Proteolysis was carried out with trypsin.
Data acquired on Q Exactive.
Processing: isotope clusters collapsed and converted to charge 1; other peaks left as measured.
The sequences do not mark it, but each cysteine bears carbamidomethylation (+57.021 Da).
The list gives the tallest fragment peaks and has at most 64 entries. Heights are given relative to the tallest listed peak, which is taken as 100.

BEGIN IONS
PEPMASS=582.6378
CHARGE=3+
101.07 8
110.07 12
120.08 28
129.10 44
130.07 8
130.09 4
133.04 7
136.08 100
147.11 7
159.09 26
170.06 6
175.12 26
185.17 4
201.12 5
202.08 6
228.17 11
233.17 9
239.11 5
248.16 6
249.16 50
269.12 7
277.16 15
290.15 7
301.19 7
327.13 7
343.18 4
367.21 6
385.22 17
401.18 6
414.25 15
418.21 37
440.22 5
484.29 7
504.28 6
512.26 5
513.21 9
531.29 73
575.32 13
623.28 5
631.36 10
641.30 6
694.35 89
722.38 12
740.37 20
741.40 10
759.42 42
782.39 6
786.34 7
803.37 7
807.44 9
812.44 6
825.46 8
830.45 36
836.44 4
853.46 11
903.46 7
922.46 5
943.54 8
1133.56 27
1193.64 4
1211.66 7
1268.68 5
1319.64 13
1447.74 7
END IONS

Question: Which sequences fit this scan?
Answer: YLNSGPGNLAGAFVHTK (prob. 99%)

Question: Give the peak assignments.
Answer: 147.11: y1+, 248.16: y2+, 385.22: y3+, 484.29: y4+, 631.36: y5+, 759.42: y7+, 830.45: y8+, 943.54: y9+, 1211.66: y12+, 1268.68: y13+, 277.16: b2+, 803.37: b8+, 129.10: y1-H2O+, 130.09: y1-NH3+, 367.21: y3-H2O+, 741.40: y7-H2O+, 812.44: y8-H2O+, 1193.64: y12-H2O+, 786.34: b8-NH3+, 249.16: a2+, 269.12: internal-PGN, 110.07: imm. H, 120.08: imm. F, 136.08: imm. Y